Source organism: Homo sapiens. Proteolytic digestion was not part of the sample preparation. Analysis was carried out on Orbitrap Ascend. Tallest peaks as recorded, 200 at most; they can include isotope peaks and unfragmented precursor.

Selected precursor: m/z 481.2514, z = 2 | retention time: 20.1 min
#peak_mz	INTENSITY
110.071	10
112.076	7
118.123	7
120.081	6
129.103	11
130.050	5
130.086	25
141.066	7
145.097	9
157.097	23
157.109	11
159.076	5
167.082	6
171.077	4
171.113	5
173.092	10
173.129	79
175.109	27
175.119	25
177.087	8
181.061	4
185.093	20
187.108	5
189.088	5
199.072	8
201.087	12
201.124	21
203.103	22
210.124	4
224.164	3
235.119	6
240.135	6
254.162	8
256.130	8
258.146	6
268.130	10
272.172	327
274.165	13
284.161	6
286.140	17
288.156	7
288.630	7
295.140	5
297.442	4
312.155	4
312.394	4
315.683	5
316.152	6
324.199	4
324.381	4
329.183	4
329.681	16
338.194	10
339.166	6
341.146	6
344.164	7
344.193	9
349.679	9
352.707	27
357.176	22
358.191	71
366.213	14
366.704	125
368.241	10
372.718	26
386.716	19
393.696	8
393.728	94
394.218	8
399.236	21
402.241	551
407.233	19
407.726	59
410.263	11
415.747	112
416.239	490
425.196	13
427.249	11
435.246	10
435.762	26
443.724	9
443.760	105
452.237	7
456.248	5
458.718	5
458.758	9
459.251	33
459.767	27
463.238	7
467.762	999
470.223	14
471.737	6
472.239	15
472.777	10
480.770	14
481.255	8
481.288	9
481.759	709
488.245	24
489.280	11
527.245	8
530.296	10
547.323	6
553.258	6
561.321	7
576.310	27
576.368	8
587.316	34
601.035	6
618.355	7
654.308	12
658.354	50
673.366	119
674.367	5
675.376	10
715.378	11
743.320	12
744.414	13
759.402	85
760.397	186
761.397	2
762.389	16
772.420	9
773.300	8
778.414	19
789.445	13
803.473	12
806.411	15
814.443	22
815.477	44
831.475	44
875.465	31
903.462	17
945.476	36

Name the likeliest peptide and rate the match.
TTTAVTDPR (secure)

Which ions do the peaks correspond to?
y2+ = 272.172 | y7+ = 759.402 | y6+ = 658.354 | y5+ = 587.316 | a2+ = 175.109 | y1+ = 175.119 | y4+ = 488.245 | b2+ = 203.103 | b4-H2O+ = 357.176 | b2-H2O+ = 185.093 | b3-H2O+ = 286.140 | y6++ = 329.681 | y1-H2O+ = 157.109 | y2-H2O+ = 254.162 | precursor++ = 481.255 | b5-H2O+ = 456.248

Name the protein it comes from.
Angiomotin-like protein 2 (AMOTL2, Q9Y2J4), residues 222 to 230.

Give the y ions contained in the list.
y1, y2, y4, y5, y6 and y7.

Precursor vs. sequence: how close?
+0.6 ppm, based on a calculated m/z of 481.2511.